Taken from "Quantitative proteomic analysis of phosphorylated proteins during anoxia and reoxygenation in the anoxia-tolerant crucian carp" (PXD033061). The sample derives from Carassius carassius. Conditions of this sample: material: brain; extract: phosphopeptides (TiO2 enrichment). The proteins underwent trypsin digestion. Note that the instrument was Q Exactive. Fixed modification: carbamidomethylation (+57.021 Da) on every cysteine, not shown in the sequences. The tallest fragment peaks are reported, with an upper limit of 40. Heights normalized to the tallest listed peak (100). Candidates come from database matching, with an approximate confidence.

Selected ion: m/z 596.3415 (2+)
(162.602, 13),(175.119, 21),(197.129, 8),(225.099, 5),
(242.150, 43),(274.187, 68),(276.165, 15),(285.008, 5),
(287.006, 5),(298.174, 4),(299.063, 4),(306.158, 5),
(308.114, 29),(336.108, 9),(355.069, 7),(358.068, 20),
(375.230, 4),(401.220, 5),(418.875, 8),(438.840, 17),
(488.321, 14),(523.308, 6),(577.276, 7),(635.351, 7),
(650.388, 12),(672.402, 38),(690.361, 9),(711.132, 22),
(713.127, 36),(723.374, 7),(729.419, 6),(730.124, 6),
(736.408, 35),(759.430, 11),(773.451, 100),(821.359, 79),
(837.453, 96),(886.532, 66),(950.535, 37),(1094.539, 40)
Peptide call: GAILTTM(+15.99)LVTR - 0.99
PTMs: oxidation on M7
Elemental formula: C51H94N14O16S
Precursor mass error: -0.7 ppm
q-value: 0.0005
Source protein: calcium/calmodulin-dependent protein kinase (LOC113063851, A0A6P6M021)
Residues: 301-311
Precursor neutral mass: 1190.668 Da
Stretches of unproven order: G1-I3
Ions assigned: 175.119 y1 +R, 276.165 y2 +T, 375.230 y3 +V, 488.321 y4 +L, 635.351 y5 +M(+15.99), 736.408 y6 +T, 837.453 y7 +T, 950.535 y8 +L, 242.150 b3 +GAI, 672.402 y6-CH4SO, 773.451 y7-CH4SO, 886.532 y8-CH4SO, 523.308 y9-H2O(2+)